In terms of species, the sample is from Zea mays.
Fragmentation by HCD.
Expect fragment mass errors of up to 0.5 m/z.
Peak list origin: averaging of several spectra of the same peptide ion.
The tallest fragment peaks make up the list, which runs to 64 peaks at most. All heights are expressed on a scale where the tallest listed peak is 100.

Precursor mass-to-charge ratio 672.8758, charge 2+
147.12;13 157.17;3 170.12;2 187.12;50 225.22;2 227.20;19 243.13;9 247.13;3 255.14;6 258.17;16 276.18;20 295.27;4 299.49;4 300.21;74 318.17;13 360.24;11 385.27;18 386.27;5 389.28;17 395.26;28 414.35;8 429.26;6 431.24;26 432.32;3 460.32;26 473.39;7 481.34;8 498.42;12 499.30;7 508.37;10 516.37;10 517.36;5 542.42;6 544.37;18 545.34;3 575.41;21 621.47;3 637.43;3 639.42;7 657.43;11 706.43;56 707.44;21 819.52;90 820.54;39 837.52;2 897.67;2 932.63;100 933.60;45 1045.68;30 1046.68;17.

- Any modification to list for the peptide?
  No, nothing to report.

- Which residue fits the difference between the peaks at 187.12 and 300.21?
  Observed difference: 113.09. Matching residue: leucine or isoleucine (L/I). Residue mass: 113.08.

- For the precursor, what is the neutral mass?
  Evaluating 2 × (m/z − 1.00728) gives 1343.737 Da.

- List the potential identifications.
  EGLILLMDAIEK
How sure: 99%

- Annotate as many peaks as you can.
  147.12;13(y1) 157.17;3(n/a) 170.12;2(b2-NH3) 187.12;50(b2) 225.22;2(n/a) 227.20;19(n/a) 243.13;9(n/a) 247.13;3(n/a) 255.14;6(n/a) 258.17;16(y2-H2O) 276.18;20(y2) 295.27;4(n/a) 299.49;4(n/a) 300.21;74(b3) 318.17;13(n/a) 360.24;11(n/a) 385.27;18(a4) 386.27;5(n/a) 389.28;17(y3) 395.26;28(b4-H2O) 414.35;8(n/a) 429.26;6(n/a) 431.24;26(n/a) 432.32;3(n/a) 460.32;26(y4) 473.39;7(n/a) 481.34;8(n/a) 498.42;12(a5) 499.30;7(n/a) 508.37;10(b5-H2O) 516.37;10(n/a) 517.36;5(n/a) 542.42;6(n/a) 544.37;18(n/a) 545.34;3(n/a) 575.41;21(y5) 621.47;3(b6-H2O) 637.43;3(n/a) 639.42;7(b6) 657.43;11(n/a) 706.43;56(y6) 707.44;21(y6 iso1) 819.52;90(y7) 820.54;39(y7 iso1) 837.52;2(n/a) 897.67;2(n/a) 932.63;100(y8) 933.60;45(y8 iso1) 1045.68;30(y9) 1046.68;17(y9 iso1).

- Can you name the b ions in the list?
  b2, b3 and b6.